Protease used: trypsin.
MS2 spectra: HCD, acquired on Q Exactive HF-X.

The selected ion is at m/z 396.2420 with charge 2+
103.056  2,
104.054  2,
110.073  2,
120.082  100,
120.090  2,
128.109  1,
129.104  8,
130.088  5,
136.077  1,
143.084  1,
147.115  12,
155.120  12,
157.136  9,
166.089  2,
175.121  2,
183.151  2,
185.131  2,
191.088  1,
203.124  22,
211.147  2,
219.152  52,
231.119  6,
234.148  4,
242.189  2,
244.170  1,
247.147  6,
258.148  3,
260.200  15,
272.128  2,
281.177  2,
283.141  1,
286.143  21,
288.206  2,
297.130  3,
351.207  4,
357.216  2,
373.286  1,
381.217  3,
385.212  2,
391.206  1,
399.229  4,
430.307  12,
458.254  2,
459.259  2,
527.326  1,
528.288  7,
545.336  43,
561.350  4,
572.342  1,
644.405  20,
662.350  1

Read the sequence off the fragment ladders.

Precursor (2+) at m/z 396.2420: neutral mass 790.469 Da.

y series, read from the C-terminus, beginning at water plus a proton (19.018):
y1 147.115: +128.097 = K
y2 260.200: +113.085 = L/I
y3 373.286: +113.086 = L/I
y4 430.307: +57.021 = G
y5 545.336: +115.029 = possibly D
y6 644.405: +99.069 = V
Remaining mass between the last y ion and MH+: 147.07 = F

These singly charged ions give only part of the sequence: FV[gap 115.029]GLLK. Any L could be I.

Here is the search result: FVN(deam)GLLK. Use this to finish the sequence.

115.029 = N(deam) (calculated 115.027)
Whole peptide: calculated 790.459 Da, measured 790.469.

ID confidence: firm
Fragment assignments: 120.08 is Imm-F, 129.10 is y1-H2O, 130.09 is y1-NH3, 147.12 is y1, 219.15 is a2, 242.19 is y2-H2O, 247.15 is b2, 260.20 is y2, 272.13 is VN(deam)G internal, 286.14 is N(deam)GL internal, 373.29 is y3, 385.21 is VN(deam)GL internal, 399.23 is N(deam)GLL internal, 430.31 is y4, 545.34 is y5, 644.41 is y6